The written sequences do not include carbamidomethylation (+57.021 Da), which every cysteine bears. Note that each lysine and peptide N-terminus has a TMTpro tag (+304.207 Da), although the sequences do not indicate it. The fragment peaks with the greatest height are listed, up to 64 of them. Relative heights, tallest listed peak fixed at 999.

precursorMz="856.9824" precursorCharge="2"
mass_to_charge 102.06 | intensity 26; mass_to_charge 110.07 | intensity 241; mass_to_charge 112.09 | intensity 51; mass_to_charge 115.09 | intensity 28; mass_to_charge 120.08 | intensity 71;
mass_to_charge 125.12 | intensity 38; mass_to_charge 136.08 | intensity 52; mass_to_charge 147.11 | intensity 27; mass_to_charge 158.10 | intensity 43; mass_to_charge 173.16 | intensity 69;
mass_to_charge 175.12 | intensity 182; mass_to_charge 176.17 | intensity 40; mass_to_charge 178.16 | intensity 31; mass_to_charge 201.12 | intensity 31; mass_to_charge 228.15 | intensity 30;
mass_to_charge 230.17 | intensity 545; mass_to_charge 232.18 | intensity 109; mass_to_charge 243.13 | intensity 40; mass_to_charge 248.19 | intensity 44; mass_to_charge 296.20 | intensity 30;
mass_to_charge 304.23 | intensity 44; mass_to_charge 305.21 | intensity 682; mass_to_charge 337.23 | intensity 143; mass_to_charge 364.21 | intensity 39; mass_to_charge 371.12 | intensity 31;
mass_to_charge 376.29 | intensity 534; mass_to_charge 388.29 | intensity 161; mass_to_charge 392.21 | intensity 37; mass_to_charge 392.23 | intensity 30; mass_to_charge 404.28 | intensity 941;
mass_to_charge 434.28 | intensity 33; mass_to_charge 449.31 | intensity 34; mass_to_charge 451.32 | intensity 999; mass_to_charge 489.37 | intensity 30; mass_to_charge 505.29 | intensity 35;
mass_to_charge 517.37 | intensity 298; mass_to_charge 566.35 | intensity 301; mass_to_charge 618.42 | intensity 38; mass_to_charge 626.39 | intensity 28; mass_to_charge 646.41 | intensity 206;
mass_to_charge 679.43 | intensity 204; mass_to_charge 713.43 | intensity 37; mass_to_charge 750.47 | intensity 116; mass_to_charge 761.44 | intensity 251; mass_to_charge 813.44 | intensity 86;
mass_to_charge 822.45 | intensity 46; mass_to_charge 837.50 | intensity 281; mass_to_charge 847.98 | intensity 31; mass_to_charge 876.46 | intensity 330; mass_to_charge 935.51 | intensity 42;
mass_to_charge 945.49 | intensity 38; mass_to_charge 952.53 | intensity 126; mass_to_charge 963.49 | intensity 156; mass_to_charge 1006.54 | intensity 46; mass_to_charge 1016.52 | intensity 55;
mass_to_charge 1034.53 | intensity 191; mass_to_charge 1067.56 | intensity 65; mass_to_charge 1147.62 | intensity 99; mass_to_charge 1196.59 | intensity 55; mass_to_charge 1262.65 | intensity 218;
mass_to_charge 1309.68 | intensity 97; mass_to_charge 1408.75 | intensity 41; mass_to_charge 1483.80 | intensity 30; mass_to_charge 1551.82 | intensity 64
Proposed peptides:
  VLEDN(deam)SALDK, high
Modifications: deamidation on N5
Chemical formula: C62[13C]14H127N13[15N]4O26
Mass error: +0.8 ppm
Neutral mass: 1711.950 Da
Order taken from the database: none
Annotation: 451.32 y1; 404.28 b1; 305.21 intact tag; 376.29 a1; 876.46 b5; 566.35 y2; 517.37 b2; 837.50 y5; 761.44 b4; 1262.65 b9; 646.41 b3; 679.43 y3; 1034.53 b7; 963.49 b6; 952.53 y6; 750.47 y4; 1147.62 b8; 1309.68 y9; 1067.56 y7; 1016.52 b7-18; 1196.59 y8; 1006.54 a7; 935.51 y6-17; 243.13 int. LE; 945.49 b6-18; 618.42 a3; 847.98 precursor-18(2+); 489.37 a2; 102.06 immonium E

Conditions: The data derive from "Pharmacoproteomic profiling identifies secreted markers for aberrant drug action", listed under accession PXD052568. Species: Homo sapiens. Digestion was done with trypsin.